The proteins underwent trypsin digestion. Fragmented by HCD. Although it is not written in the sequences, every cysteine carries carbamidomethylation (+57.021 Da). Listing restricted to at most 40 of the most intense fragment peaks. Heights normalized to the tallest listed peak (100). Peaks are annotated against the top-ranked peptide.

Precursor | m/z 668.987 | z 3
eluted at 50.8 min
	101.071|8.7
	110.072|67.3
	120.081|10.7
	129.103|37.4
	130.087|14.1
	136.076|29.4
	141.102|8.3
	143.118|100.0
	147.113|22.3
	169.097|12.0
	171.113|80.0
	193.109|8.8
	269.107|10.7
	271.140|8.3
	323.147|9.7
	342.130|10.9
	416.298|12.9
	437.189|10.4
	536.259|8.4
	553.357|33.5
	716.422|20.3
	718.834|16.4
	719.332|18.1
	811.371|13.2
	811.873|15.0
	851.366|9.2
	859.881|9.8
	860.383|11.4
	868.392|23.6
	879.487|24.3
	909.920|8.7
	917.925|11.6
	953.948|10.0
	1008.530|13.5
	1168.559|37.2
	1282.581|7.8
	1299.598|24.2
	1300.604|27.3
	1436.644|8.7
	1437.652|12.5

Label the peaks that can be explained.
{"143.12": "a2+", "171.11": "b2+", "110.07": "imm. H", "129.10": "y1-H2O+", "1168.56": "y8+", "553.36": "y4+", "136.08": "imm. Y", "1300.60": "y9+ isotope", "879.49": "y6+", "1299.60": "y9+", "868.39": "y13++", "147.11": "y1+", "716.42": "y5+", "719.33": "y10++ isotope", "718.83": "y10++", "811.87": "y12++ isotope", "130.09": "y1-NH3+", "1008.53": "y7+", "811.37": "y12++", "416.30": "y3+", "1437.65": "y10+ isotope", "917.93": "y14++", "860.38": "y13-NH3++ isotope", "269.11": "HM internal", "437.19": "NGQH internal", "859.88": "y13-NH3++", "323.15": "GQH internal", "1436.64": "y10+", "101.07": "imm. Q", "271.14": "VNG internal", "1282.58": "y9-NH3+"}

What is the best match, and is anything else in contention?
VAVNGQHMCEYYHRLK (99%)

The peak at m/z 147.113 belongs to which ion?
The ion observed at m/z 147.113 is y1+. It represents the last residue (K), charge 1+.

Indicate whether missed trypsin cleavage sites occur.
The count is 1, after R14.

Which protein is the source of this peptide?
Galectin-9 (Lgals9, O08573), residues 317 to 332.